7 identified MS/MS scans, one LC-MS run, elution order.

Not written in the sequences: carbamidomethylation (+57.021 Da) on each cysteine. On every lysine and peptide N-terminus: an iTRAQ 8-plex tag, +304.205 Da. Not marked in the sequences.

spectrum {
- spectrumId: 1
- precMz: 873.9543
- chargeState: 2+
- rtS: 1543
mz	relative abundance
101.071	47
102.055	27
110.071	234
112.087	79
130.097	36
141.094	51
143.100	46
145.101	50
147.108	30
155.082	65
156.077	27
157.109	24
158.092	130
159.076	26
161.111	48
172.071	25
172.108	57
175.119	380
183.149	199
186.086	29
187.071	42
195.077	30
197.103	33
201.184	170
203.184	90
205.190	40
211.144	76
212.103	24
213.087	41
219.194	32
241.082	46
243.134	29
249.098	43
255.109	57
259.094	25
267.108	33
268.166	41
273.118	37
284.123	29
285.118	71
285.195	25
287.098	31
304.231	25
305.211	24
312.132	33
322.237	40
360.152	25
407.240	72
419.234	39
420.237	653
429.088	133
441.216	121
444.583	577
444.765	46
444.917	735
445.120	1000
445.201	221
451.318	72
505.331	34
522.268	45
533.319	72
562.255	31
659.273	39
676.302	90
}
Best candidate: DLPLGRDNGQSDR
Probability: 90%
Explained peaks:
101.071: immonium Q
112.087: immonium R-NH3
157.109: y1-H2O
158.092: y1-NH3
175.119: y1
268.166: int. PLG
273.118: y2-NH3
287.098: int. DNG
305.211: tag ion
360.152: y3-NH3
420.237: b1
505.331: a2
533.319: b2
562.255: y5
659.273: y6-NH3
676.302: y6

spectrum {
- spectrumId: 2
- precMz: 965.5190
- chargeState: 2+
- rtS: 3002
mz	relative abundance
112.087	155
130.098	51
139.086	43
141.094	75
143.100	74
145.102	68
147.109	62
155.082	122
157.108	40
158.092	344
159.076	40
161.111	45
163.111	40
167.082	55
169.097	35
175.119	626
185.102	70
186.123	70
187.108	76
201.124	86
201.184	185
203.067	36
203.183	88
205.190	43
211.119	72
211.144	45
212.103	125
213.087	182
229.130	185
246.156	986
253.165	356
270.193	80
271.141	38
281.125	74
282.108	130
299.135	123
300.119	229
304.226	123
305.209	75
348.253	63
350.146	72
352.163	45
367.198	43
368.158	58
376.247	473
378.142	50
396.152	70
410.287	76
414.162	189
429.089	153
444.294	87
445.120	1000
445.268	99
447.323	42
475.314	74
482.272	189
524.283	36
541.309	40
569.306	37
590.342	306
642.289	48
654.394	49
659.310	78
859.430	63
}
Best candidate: AVDIRPDSLPGGSDAR
Probability: 90%
Explained peaks:
112.087: immonium R-NH3
157.108: y1-H2O
158.092: y1-NH3
175.119: y1
212.103: int. PGG
229.130: y2-NH3
246.156: y2
282.108: int. PDS-H2O
299.135: int. PGGS
300.119: int. PDS
305.209: tag ion
348.253: a1
376.247: b1
414.162: int. PGGSD
447.323: a2
475.314: b2
482.272: int. DIRP
590.342: b3
642.289: y7-NH3
659.310: y7
859.430: y9

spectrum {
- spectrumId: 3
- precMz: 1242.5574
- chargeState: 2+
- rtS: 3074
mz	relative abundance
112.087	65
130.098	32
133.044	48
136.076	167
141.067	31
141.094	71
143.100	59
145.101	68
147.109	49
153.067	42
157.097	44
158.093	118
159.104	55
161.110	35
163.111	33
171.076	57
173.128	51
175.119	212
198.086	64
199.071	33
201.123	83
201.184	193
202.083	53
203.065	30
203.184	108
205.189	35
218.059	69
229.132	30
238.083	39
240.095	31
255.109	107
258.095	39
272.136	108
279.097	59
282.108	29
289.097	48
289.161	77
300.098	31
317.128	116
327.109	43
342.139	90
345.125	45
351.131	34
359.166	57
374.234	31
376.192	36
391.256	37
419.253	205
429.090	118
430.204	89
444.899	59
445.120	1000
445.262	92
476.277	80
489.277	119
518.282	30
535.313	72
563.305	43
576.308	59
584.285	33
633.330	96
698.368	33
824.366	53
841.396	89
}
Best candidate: NGSYDIGM[+15.9949]ACGVESM[+15.9949]SLSNR
Probability: 90%
Explained peaks:
112.087: immonium R-NH3
133.044: immonium C(cam)
136.076: immonium Y
158.093: y1-NH3
175.119: y1
272.136: y2-NH3
289.097: int. ACG
289.161: y2
317.128: int. CGV
359.166: y3-NH3
376.192: y3
391.256: a1
419.253: b1
476.277: b2
489.277: y4
535.313: a3
563.305: b3
576.308: y5
824.366: b5-NH3
841.396: b5

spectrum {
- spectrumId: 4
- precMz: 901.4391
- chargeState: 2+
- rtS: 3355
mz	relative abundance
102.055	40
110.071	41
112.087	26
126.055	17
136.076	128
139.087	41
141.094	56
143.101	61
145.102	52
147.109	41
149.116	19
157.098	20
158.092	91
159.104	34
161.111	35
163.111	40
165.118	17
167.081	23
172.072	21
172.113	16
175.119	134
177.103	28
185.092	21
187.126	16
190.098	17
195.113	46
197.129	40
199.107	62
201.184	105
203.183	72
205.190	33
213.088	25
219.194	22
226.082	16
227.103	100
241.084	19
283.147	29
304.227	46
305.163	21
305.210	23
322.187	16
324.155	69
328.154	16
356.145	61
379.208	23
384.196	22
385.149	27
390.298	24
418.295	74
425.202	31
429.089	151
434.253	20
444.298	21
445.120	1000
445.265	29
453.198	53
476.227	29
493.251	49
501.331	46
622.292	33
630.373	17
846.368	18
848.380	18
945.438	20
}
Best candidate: LM[+15.9949]EYPPEENGFR
Probability: 99%
Explained peaks:
102.055: immonium E
112.087: immonium R-NH3
136.076: immonium Y
158.092: y1-NH3
175.119: y1
305.163: y2-NH3
305.210: tag ion
322.187: y2
379.208: y3
390.298: a1
418.295: b1
476.227: y4-NH3
493.251: y4
501.331: b2-CH4SO
622.292: y5
630.373: b3-CH4SO
848.380: y7
945.438: y8

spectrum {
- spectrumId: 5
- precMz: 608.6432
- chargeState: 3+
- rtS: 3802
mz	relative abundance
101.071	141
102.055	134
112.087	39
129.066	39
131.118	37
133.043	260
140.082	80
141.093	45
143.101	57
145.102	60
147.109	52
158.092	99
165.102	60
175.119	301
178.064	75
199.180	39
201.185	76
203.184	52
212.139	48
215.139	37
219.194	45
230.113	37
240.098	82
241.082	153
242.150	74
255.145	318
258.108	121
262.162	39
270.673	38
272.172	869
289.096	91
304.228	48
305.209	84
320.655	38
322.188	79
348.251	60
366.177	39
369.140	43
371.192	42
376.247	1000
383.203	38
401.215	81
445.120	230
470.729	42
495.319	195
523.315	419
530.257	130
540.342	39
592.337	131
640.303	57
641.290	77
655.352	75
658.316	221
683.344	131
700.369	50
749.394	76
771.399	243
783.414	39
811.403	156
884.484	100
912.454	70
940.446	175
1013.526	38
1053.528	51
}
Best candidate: AFCQELLQEEPR
Probability: 99%
Explained peaks:
101.071: immonium Q
102.055: immonium E
112.087: immonium R-NH3
133.043: immonium C(cam)
158.092: y1-NH3
175.119: y1
230.113: int. QE-CO
240.098: int. QE-H2O
242.150: int. LQ
255.145: y2-NH3
258.108: int. QE
272.172: y2
289.096: int. CQ
305.209: tag ion
320.655: y5-H2O²⁺
348.251: a1
371.192: int. QEL
376.247: b1
383.203: y3-H2O
401.215: y3
495.319: a2
523.315: b2
530.257: y4
640.303: y5-H2O
641.290: y5-NH3
655.352: a3
658.316: y5
683.344: b3
771.399: y6
783.414: a4
811.403: b4
884.484: y7
912.454: p²⁺
940.446: b5
1013.526: y8
1053.528: b6

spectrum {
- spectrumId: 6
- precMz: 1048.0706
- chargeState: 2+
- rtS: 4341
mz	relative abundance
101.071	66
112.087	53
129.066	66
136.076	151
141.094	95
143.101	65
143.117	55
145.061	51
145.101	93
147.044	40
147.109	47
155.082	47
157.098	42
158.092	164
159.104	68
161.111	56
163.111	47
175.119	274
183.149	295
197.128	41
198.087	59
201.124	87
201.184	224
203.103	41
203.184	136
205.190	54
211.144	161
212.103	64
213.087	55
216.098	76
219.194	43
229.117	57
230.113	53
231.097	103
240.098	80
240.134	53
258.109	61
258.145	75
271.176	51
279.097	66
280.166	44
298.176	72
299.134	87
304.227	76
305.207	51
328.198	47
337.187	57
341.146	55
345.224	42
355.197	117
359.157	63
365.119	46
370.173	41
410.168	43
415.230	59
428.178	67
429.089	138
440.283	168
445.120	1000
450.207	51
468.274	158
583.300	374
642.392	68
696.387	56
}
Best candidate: YDLASGATEQLPLSGLR
Probability: 90%
Explained peaks:
101.071: immonium Q
112.087: immonium R-NH3
136.076: immonium Y
158.092: y1-NH3
175.119: y1
198.087: int. ASG-H2O
212.103: int. GAT-H2O
216.098: int. ASG
230.113: int. GAT
240.134: int. LSG-H2O
258.145: int. LSG
271.176: y2-NH3
280.166: int. PLS-H2O
298.176: int. PLS
305.207: tag ion
328.198: y3-NH3
341.146: int. TEQ-H2O
345.224: y3
355.197: int. PLSG
359.157: int. TEQ
415.230: y4-NH3
440.283: a1
468.274: b1
583.300: b2
642.392: y6
696.387: b3

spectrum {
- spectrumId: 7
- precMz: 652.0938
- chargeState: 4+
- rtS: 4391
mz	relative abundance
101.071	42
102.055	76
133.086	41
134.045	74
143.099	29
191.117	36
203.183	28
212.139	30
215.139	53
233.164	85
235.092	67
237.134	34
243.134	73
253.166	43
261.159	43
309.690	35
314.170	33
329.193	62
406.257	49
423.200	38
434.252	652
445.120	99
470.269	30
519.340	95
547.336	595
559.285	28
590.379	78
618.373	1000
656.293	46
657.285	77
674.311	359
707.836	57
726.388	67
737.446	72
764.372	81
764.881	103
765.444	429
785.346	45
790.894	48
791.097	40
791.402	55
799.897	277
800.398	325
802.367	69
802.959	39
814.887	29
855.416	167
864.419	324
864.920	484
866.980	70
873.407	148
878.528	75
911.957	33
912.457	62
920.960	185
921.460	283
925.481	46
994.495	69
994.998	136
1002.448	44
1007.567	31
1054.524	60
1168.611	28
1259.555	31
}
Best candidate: ELAFLEALRQQEAQPRGETD
Probability: 99%
Explained peaks:
101.071: immonium Q
102.055: immonium E
134.045: y1
215.139: int. LE-CO
233.164: int. FL-CO
235.092: y2
243.134: int. LE
261.159: int. FL
314.170: int. LEA
406.257: a1
434.252: b1
470.269: int. EALR
519.340: a2
547.336: b2
590.379: a3
618.373: b3
656.293: y6-H2O
657.285: y6-NH3
674.311: y6
707.836: y12²⁺
737.446: a4
764.372: y13²⁺
764.881: y13²⁺+i
765.444: b4
785.346: y7-NH3
790.894: y14-H2O²⁺
791.097: b18³⁺
791.402: y14-H2O²⁺+i
799.897: y14²⁺
800.398: y14²⁺+i
802.367: y7
864.419: y15²⁺
864.920: y15²⁺+i
866.980: b12²⁺
873.407: y8
878.528: b5
911.957: y16-H2O²⁺
912.457: y16-H2O²⁺+i
920.960: y16²⁺
921.460: y16²⁺+i
994.495: y17²⁺
994.998: y17²⁺+i
1002.448: y9
1007.567: b6

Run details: Biological source: Rattus rattus. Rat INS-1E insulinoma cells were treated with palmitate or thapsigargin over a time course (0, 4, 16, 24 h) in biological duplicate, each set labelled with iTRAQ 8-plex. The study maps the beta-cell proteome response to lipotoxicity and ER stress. Sample conditions: material: INS-1E insulinoma cells; strain: INS-1E. The proteins underwent trypsin digestion. MS2 spectra: HCD, acquired on LTQ Orbitrap Velos.